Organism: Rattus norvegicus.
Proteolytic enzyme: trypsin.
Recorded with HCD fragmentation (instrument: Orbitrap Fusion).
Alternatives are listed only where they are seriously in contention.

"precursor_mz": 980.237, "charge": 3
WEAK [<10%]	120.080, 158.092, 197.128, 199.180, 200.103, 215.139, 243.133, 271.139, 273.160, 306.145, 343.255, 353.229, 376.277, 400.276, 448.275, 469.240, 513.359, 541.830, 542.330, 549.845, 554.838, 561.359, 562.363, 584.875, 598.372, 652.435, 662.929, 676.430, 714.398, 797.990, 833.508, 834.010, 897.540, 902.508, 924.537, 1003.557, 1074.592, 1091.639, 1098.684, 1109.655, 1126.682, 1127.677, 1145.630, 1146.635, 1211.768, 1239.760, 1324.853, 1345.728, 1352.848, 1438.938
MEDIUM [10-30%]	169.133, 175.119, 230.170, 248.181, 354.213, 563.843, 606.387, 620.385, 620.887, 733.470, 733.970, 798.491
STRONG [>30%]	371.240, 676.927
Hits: {"[TMT6plex]-GLLRPSTATLLLEAQAATGFLVDPVR": "99%"}
Molecular formula: C130[13C]4H225N34[15N]O38 | Calculated monoisotopic mass: 2937.6854 Da | Bond coverage: 14 of 25
Fragment assignments: 371.240 y3, 676.927 b11++, 620.887 b10++ isotope, 620.385 b10++, 175.119 y1, 230.170 intact tag, 563.843 b9++, 354.213 y3-NH3, 733.970 b12++ isotope, 733.470 b12++, 169.133 PV-CO internal, 1324.853 a11, 652.435 b4-NH3, 797.990 b13++, 1211.768 a10, 120.080 imm F, 1239.760 b10, 1003.557 y9, 554.838 b9-H2O++, 1074.592 y10, 400.276 b2, 197.128 PV internal, 1352.848 b11, 271.139 AQA internal, 1109.655 b9-NH3, 353.229 y3-H2O, 243.133 LE internal, 902.508 y8, 1146.635 y11 isotope, 306.145 TGF internal, 1145.630 y11, 469.240 y4-NH3, 513.359 b3, 1127.677 b9 isotope, 200.103 AQ internal, 924.537 b16-NH3++, 215.139 TL internal, 1126.682 b9, 1098.684 a9, 158.092 y1-NH3, 897.540 b15++, 833.508 b14++